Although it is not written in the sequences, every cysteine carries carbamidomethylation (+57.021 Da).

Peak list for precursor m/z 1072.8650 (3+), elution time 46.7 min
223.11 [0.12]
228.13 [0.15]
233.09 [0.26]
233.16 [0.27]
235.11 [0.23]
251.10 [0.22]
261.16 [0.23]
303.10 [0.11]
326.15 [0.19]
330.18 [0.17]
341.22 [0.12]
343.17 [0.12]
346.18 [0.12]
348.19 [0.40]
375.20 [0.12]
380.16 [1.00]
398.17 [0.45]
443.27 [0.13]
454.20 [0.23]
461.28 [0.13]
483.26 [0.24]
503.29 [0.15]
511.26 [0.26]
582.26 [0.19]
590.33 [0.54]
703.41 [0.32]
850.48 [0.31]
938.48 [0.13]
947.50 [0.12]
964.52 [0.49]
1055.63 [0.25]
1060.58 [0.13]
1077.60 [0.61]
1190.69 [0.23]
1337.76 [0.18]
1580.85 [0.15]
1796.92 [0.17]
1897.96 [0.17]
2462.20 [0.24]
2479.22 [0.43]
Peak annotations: 503.29 [y4+] | 590.33 [y5+ +S] | 703.41 [y6+ +L] | 850.48 [y7+ +F] | 964.52 [y8+ +N] | 1077.60 [y9+ +L] | 1190.69 [y10+ +I] | 1337.76 [y11+ +F] | 1580.85 [y13+ +NE] | 1796.92 [y15+ +SE] | 1897.96 [y16+ +T] | 2479.22 [y21+] | 251.10 [b2+ +YS] | 398.17 [b3+ +F] | 511.26 [b4+ +L] | 947.50 [y8-NH3+] | 1060.58 [y9-NH3+] | 2462.20 [y21-NH3+] | 233.09 [b2-H2O+] | 380.16 [b3-H2O+] | 223.11 [a2+] | 483.26 [a4+] | 228.13 [int. LN] | 233.16 [int. FL-CO] | 235.11 [int. SF] | 261.16 [int. FL] | 326.15 [int. NPN] | 330.18 [int. SFL-H2O] | 341.22 [int. LLN] | 348.19 [int. SFL] | 375.20 [int. LNF] | 454.20 [int. PNNQ] | 461.28 [int. SFLL] | 582.26 [int. PNNQQ]
Best match: YSFLLNPNNQQTSENEFILNFLSNNKK
Conf.: high
Modifications: none
Formula: C144H218N38O46
Calculated mass: 3215.5887 Da
Mass error: -4.8 ppm
Cleavages seen: 15 of 26
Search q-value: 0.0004
Taxon: Plasmodium falciparum
Order not fixed by the main ion series: Y1-S2, L5-N6, P7-Q11, S13-E14, N15-E16, N24-K27

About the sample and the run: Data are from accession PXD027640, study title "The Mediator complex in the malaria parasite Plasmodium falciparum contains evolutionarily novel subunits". The sample was sourced from Plasmodium falciparum 3D7. The study asks whether Plasmodium falciparum has a Mediator complex. It identifies interaction partners of the conserved Mediator subunit PfMed31 by co-immunoprecipitation of HA-tagged PfMed31 from parasites, followed by mass spectrometry. Only one pull-down run is deposited. Sample conditions: strain: 3D7; genotype: PfMed31 HA-tagged; treatment: bait: PfMed31-HA. Digest: trypsin. Data were collected on Q Exactive.